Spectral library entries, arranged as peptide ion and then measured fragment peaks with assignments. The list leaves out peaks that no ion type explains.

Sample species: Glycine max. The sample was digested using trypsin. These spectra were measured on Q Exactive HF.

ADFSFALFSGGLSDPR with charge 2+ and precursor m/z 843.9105
```text
[120.081, 17%] immonium F
[175.119, 8%] y1
[187.071, 2%] b2
[207.112, 3%] int FS-CO
[217.097, 3%] int FS-H2O
[219.113, 2%] int FA
[235.107, 6%] int FS
[254.161, 1%] y2-H2O
[255.145, 4%] y2-NH3
[272.171, 100%] y2
[306.145, 5%] a3
[334.140, 4%] b3
[364.164, 2%] int FSF-H2O
[382.176, 2%] int FSF
[403.161, 8%] b4-H2O
[419.230, 2%] int SFAL
[421.169, 3%] b4
[453.213, 2%] int FSFA
[550.231, 2%] b5-H2O
[568.238, 3%] b5
[621.270, 2%] b6-H2O
[639.280, 2%] b6
[701.356, 5%] y7
[788.389, 11%] y8
[935.456, 12%] y9
[1048.537, 9%] y10
[1119.576, 8%] y11
[1266.642, 2%] y12
[1353.679, 2%] y13
```
Chance of being right: 0.99

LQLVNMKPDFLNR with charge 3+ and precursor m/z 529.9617
```text
[120.081, 47%] immonium F
[175.119, 23%] y1
[214.156, 9%] a2
[225.123, 14%] b2-NH3
[242.150, 43%] b2
[327.204, 22%] int LVN
[549.313, 33%] y4
[664.342, 8%] y5
[761.393, 100%] y6
[889.486, 14%] y7
[1134.562, 11%] y9
[1135.566, 15%] y9 isotope
```
Chance of being right: 0.99

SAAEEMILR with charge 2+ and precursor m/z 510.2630
```text
[84.045, 9%] immonium E-H2O
[86.097, 90%] immonium L/I
[102.055, 10%] immonium E
[104.053, 6%] immonium M
[115.087, 9%] int AA-CO
[131.081, 100%] a2
[143.081, 8%] int AA
[159.076, 92%] b2
[173.092, 22%] int AE-CO
[175.119, 31%] y1
[201.087, 21%] int AE
[212.103, 5%] b3-H2O
[230.113, 16%] b3
[288.203, 17%] y2
[330.129, 7%] int AEE
[401.286, 9%] y3
[532.326, 22%] y4
[643.356, 3%] y5-H2O
[661.369, 37%] y5
[790.413, 28%] y6
[861.449, 38%] y7
```
Chance of being right: 0.99

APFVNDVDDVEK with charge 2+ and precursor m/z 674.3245
```text
[102.056, 7%] immonium E
[120.081, 94%] immonium F
[129.102, 24%] y1-H2O
[130.086, 21%] y1-NH3
[141.102, 89%] a2
[147.113, 35%] y1
[169.097, 100%] b2
[187.108, 5%] int DV-CO
[215.103, 5%] int DV
[217.134, 59%] int PF-CO
[219.149, 30%] int FV-CO
[230.077, 10%] int ND
[245.128, 54%] int PF
[247.145, 7%] int FV
[258.145, 23%] y2-H2O
[276.155, 22%] y2
[298.154, 7%] b3-H2O
[316.166, 48%] b3
[329.145, 19%] int VND
[330.128, 10%] int DVD
[344.196, 16%] int PFV
[375.223, 22%] y3
[387.239, 17%] a4
[415.233, 10%] b4
[445.156, 8%] int DVDD
[490.251, 25%] y4
[573.267, 6%] int PFVND
[605.277, 22%] y5
[704.345, 21%] y6
[819.375, 15%] y7
[916.389, 8%] y8-NH3
[933.416, 58%] y8
[1032.484, 43%] y9
[1179.552, 34%] y10
```
Chance of being right: 0.99

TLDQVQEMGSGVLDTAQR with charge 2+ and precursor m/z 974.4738
```text
[175.118, 26%] y1
[187.144, 48%] a2
[200.139, 7%] int QV-CO
[215.139, 50%] b2
[228.134, 9%] int QV
[244.092, 46%] int DQ
[258.108, 15%] int QE
[303.177, 7%] y2
[312.156, 5%] b3-H2O
[330.166, 29%] b3
[343.161, 16%] int DQV
[357.179, 20%] int LDQ
[374.213, 6%] y3
[430.231, 5%] a4
[440.213, 9%] b4-H2O
[458.222, 40%] b4
[475.263, 84%] y4
[529.297, 9%] a5
[539.284, 16%] b5-H2O
[557.294, 9%] b5
[590.290, 25%] y5
[668.330, 5%] b6-NH3
[703.373, 25%] y6
[859.461, 37%] y8
[946.498, 25%] y9
[1003.517, 100%] y10
[1116.531, 6%] y11-H2O
[1134.560, 58%] y11
[1245.585, 8%] b12
[1263.601, 49%] y12
[1374.641, 33%] y13-NH3
[1391.653, 74%] y13
[1490.728, 23%] y14
```
Chance of being right: 0.99